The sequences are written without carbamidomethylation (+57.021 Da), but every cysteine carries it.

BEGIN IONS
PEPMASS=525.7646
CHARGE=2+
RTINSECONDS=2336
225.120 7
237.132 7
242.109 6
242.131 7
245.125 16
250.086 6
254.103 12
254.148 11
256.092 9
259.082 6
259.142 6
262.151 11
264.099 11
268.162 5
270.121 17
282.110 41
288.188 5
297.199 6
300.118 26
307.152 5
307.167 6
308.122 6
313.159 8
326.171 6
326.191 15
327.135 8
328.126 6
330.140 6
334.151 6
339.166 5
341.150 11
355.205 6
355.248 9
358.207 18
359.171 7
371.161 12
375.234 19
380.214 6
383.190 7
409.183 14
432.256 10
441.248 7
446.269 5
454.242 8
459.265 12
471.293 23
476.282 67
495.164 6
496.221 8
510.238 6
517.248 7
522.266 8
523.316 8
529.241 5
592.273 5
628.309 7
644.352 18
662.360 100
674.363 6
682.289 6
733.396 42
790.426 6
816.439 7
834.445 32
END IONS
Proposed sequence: DTTAWTLSR
Probability correct: 0.99
PTMs: none | Theoretical neutral mass: 1049.5142 Da | Share of listed intensity explained: 46% | Precursor neutral mass: 1049.515 Da | Order not fixed by the main ion series: D1-T2, S8-R9
Annotation: y5 (662.360), y4 (476.282), y6 (733.396), y7 (834.445), b3-H2O (300.118), y3 (375.234), y5-H2O (644.352), y3-NH3 (358.207), y2-NH3 (245.125), y2 (262.151), internal TAW (359.171), precursor-NH3 2+ (517.248), y7-H2O (816.439)

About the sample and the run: The sample material stems from Arabidopsis thaliana. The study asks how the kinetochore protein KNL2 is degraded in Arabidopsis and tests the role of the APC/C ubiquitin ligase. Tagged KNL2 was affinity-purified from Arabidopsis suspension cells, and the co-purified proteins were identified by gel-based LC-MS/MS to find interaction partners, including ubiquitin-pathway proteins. Recorded for this sample: extract: IgG bead affinity purification, in-gel tryptic digest. Protein cleavage by trypsin. The mass spectrometer was maXis.